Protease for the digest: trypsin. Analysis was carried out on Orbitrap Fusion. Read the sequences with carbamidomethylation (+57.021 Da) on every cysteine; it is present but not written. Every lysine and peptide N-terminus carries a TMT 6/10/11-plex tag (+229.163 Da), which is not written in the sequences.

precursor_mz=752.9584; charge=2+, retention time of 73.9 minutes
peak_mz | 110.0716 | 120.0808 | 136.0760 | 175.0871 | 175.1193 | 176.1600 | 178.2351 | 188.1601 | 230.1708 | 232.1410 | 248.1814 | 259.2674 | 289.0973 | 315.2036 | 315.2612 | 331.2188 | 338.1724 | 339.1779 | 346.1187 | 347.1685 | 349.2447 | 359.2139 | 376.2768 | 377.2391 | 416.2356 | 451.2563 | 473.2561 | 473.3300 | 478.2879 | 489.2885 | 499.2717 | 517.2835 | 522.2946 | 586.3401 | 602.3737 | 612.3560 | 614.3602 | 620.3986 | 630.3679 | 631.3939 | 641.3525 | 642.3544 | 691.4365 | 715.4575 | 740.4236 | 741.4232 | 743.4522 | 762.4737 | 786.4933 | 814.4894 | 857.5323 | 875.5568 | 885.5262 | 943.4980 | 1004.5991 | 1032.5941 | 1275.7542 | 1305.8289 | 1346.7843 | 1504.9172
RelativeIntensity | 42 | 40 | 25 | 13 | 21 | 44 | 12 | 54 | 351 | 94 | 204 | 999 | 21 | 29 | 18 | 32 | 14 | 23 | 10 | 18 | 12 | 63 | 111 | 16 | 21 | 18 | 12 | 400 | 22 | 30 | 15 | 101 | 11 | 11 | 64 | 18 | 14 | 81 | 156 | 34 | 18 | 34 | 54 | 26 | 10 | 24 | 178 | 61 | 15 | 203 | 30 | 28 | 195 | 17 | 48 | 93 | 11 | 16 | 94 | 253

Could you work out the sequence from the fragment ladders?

The precursor's neutral mass is 1503.902 Da, given m/z 752.9584 and charge 2+.

Reading from the C-terminal end, the y series starts at water plus a proton (19.018):
y1 376.2768: +357.2590 = K(+229.16)
y2 473.3300: +97.0532 = P
y3 620.3986: +147.0686 = F
y4 691.4365: +71.0379 = A
y5 762.4737: +71.0372 = A
y6 875.5568: +113.0831 = L/I
Beyond the last y ion, up to the whole peptide (MH+): 629.35 = an unresolved gap

From a start of one proton (1.007), the b ions read from the N-terminal end:
b1 359.2139: +358.2066 = E with the terminal +229.16
b2 416.2356: +57.0217 = G
b3 517.2835: +101.0479 = T
b4 630.3679: +113.0844 = L/I
b5 743.4522: +113.0843 = L/I
b6 814.4894: +71.0372 = A
b7 885.5262: +71.0368 = A
b8 1032.5941: +147.0679 = F
Mass difference, last b ion to MH+ minus H2O: 454.30 = a gap that could be K(+229.16) + P

EGTILAAFPK, calculated mass 1503.907 Da, is the peptide that was matched. The ladders do not distinguish L from I.

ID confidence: 0.99
Annotated peaks: y1 = 376.28, y2 = 473.33, y3 = 620.40, y4 = 691.44, y5 = 762.47, y6 = 875.56, b1 = 359.21, b2 = 416.24, b3 = 517.28, b4 = 630.37, b5 = 743.45, b6 = 814.49, b7 = 885.53, b8 = 1032.59, b3-H2O = 499.27, b4-H2O = 612.36, a1 = 331.22, a3 = 489.29, a4 = 602.37, a5 = 715.46, a6 = 786.49, a7 = 857.53, a8 = 1004.60, parent = 1504.92, immonium F = 120.08, tag ion = 230.17